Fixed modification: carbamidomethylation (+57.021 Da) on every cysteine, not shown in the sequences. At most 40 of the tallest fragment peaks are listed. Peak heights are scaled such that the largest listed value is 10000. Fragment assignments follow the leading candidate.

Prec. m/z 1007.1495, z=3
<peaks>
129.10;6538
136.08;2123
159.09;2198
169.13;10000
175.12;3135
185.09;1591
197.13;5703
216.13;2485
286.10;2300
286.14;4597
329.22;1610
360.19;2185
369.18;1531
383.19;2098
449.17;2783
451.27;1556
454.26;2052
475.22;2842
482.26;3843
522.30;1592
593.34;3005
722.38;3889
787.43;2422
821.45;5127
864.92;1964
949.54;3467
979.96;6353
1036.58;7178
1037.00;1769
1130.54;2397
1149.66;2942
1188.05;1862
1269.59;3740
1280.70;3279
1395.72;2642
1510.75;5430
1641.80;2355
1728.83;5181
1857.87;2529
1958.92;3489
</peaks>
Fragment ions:
mz,ion
175.12,y1
451.27,y3
522.30,y4
593.34,y5
722.38,y6
821.45,y7
949.54,y8
1036.58,y9
1149.66,y10
1280.70,y11
1395.72,y12
1510.75,y13
1641.80,y14
1728.83,y15
864.92,y15^2
1857.87,y16
1958.92,y17
979.96,y17^2
1130.54,y20^2
1188.05,y21^2
1269.59,y22^2
286.14,b3
383.19,b4
482.26,b5
454.26,a5
169.13,int. PV-28
197.13,int. PV
216.13,int. SK
329.22,int. LSK
360.19,int. PVY
369.18,int. GDPV
449.17,int. TESM
475.22,int. DPVY
136.08,Imm-Y
Sequence: LGDPVYDSTITESMDDMLSKVEAAYLR
Posterior probability: 99%
Formula: C130H207N31O47S2
Mass error: +2.1 ppm
Cleavages seen: 21 of 26
Protein: Glutathione hydrolase 7 (GGT7, Q9UJ14)
Taxon: Homo sapiens

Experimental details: Sample organism: Homo sapiens. Digestion enzyme: trypsin. Peptide fragmentation: HCD.